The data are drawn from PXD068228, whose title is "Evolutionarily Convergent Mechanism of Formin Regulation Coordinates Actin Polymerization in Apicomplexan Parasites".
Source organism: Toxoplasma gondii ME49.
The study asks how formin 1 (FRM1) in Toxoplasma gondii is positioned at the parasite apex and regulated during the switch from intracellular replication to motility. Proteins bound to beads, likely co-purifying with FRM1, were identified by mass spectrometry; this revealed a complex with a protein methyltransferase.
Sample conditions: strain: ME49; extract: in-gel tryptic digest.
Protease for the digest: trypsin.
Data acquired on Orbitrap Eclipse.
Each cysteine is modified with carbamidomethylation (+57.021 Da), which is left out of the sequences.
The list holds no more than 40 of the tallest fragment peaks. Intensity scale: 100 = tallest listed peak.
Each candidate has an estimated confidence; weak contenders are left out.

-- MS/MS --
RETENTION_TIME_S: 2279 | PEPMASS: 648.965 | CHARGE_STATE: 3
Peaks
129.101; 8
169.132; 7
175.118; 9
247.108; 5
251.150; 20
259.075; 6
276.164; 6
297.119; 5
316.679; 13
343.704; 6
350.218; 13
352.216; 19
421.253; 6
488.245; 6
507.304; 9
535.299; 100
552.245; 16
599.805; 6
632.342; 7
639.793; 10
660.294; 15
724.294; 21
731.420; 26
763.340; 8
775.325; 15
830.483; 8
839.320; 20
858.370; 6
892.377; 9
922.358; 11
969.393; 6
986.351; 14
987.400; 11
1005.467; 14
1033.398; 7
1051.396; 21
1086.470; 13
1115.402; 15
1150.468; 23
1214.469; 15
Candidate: IHVANPVVEM[+15.9949]DGDEM[+15.9949]TR
Estimated confidence: 99%
Modified residues: oxidation on M10 and oxidation on M15
Molecular formula: C79H129N23O30S2
Theoretical neutral mass: 1943.8717 Da
Share of listed intensity explained: 73%
Backbone bonds with an ion: 13 of 16
Protein match: isocitrate dehydrogenase (NADP(+)) (TGME49_313140, S8EUA8)
Species: Toxoplasma gondii
Precursor neutral mass: 1943.873 Da
Order not shown by the fragments: I1-H2, G12-D13, E14-M15
Interpreted peaks: y1 +R 175.118; y2 +T 276.164; y4 +EM[+15.9949] 552.245; y6 +GD 724.294; y7 +D 839.320; y8 +M[+15.9949] 986.351; y9 +E 1115.402; y10 +V 1214.469; b2 +IH 251.150; b3 +V 350.218; b4 +A 421.253; b5 +N 535.299; b6 +P 632.342; b6 2+ 316.679; b7 +V 731.420; b8 +V 830.483; y4-CH4SO 488.245; y6-CH4SO 660.294; y7-CH4SO 775.325; y8-CH4SO 922.358; y9-CH4SO 1051.396; y10-CH4SO 1150.468; a5 507.304